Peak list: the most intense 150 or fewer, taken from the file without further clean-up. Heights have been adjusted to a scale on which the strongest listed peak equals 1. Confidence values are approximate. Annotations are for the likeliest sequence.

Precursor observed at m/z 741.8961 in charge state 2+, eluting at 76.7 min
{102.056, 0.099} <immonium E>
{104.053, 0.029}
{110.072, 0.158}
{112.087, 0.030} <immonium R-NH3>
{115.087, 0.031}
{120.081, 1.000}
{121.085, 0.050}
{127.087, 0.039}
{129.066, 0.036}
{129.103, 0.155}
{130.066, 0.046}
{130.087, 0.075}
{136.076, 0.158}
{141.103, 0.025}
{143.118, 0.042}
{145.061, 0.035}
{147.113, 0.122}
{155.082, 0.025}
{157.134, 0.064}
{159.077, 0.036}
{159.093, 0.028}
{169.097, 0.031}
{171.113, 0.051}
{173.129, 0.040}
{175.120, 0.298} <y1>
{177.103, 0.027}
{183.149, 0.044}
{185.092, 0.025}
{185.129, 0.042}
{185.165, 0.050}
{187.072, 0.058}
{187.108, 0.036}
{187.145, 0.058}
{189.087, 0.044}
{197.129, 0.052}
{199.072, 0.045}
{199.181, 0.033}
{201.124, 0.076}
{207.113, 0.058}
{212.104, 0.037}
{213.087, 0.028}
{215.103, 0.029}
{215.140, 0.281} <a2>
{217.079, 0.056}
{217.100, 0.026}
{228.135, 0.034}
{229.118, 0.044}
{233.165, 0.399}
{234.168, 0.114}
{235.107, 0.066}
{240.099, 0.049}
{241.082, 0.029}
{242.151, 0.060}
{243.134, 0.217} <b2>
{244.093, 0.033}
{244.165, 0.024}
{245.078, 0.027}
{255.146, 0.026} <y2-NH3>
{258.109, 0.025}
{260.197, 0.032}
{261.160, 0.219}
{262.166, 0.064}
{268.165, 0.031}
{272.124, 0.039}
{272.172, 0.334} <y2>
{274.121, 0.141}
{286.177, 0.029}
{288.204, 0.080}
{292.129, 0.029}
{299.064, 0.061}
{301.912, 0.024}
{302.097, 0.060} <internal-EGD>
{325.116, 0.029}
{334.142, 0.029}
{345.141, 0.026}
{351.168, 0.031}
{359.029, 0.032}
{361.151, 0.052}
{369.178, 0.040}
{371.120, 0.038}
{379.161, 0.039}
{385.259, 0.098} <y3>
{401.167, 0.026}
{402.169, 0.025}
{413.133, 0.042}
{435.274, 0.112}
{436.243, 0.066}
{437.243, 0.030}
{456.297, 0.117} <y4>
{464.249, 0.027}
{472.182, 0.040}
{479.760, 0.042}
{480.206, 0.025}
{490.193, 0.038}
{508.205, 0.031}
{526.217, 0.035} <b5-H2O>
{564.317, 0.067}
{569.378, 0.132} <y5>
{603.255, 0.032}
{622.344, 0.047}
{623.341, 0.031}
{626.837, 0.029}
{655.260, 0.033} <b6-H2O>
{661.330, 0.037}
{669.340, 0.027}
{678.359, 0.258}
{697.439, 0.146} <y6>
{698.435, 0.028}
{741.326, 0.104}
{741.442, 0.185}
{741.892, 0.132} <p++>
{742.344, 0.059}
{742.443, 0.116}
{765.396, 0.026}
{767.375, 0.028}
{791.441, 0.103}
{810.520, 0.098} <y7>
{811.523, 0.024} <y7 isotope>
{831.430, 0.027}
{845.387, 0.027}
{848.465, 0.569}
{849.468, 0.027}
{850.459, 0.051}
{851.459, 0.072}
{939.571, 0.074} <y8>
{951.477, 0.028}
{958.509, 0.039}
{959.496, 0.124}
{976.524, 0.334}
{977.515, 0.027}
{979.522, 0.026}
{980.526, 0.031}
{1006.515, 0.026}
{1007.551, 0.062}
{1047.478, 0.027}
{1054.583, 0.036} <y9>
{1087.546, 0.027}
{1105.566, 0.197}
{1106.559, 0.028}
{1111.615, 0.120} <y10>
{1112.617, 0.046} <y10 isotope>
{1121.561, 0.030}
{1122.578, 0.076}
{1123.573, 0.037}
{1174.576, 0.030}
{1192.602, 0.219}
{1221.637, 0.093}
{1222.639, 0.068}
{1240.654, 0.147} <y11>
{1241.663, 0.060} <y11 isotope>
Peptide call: LEEGDELQLAIPR, 99%
Mods: none | Precursor error: +3.4 ppm | Species: Homo sapiens | Neutral mass: 1481.778 Da | Order not fixed by the main ion series: L1-E2
Looks chimeric with: GSFSEQGINEFLR (2+, m/z 742.36): b2 (145.061), y2 (288.204), b3 (292.129), b4 (379.161), y3 (435.274), b5 (508.205), y4 (564.317), y5 (678.359), y6 (791.441), y7 (848.465), y8 (976.524), y9 (1105.566), y10 (1192.602)

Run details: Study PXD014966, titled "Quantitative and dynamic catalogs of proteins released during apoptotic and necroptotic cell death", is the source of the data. Organism of origin: Homo sapiens. The sample: time: 7 h; method: label-free. Digestion was done with trypsin. MS/MS fragmentation: HCD.